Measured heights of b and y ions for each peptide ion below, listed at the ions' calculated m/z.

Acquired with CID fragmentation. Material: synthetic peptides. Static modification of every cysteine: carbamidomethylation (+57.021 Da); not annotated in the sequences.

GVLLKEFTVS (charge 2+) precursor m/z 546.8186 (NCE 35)
205.118 7 y2
270.181 20 b3
306.166 8 y3
355.690 39 y6++
383.265 26 b4
412.232 2 y7++
444.763 9 b8++
453.234 6 y4
468.774 55 y8++
494.297 100 b9++
511.360 9 b5
518.308 2 y9++
582.277 5 y5
640.403 6 b6
710.372 35 y6
787.471 30 b7
823.456 26 y7
888.519 35 b8
936.540 15 y8
987.587 12 b9

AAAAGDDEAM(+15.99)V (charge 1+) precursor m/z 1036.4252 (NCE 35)
457.204 6 b6
572.231 11 b7
580.228 8 y5
695.255 6 y6
701.274 41 b8
752.277 28 y7
772.311 55 b9
823.314 55 y8
894.351 64 y9
919.346 100 b10
965.388 2 y10

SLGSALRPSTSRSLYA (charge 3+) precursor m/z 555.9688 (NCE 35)
201.123 8 b2
258.145 1 b3
343.203 1 b7++
345.177 1 b4
416.214 2 b5
491.254 2 y9++
529.298 1 b6
569.304 4 y10++
625.846 16 y11++
661.365 13 y12++
704.881 10 y13++
707.394 4 b14++
733.392 100 y14++
788.926 6 b15++
789.934 1 y15++
981.500 2 y9

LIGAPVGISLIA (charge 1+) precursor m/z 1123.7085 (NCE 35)
551.355 8 b6
573.361 2 y6
608.377 11 b7
721.461 20 b8
769.482 39 y8
808.493 31 b9
840.519 7 y9
897.540 11 y10
921.577 81 b10
1010.624 2 y11
1034.661 100 b11

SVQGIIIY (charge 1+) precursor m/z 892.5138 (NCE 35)
372.188 3 b4
485.272 25 b5
578.355 2 y5
598.356 69 b6
706.413 16 y6
711.440 100 b7

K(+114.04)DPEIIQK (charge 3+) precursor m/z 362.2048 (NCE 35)
147.113 10 y1
179.590 5 b2++
194.631 11 y3++
228.116 9 b3++
251.173 49 y4++
275.171 15 y2
292.637 50 b4++
315.695 1 y5++
349.179 38 b5++
358.172 2 b2
388.255 100 y3
405.721 17 b6++
421.735 2 y7++
455.225 7 b3
469.751 11 b7++
501.340 84 y4
584.267 62 b4
630.382 10 y5
697.352 15 b5
727.435 5 y6

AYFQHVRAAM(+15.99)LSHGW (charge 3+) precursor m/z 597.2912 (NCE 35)
205.097 8 y1
235.108 7 b2
262.119 7 y2
324.150 1 b5++
373.685 1 b6++
382.176 3 b3
399.178 8 y3
409.187 1 y7++
444.705 3 y8++
451.735 9 b7++
486.210 10 y4
487.254 13 b8++
510.235 11 b4
522.772 29 b9++
572.290 23 y10++
640.819 46 y11++
647.294 10 b5
652.832 10 b11++
696.348 24 b12++
704.849 31 y12++
746.329 35 y6
764.878 8 b13++
778.383 100 y13++
793.388 39 b14++
817.366 4 y7
859.915 4 y14++
888.403 3 y8
902.463 2 b7
973.500 2 b8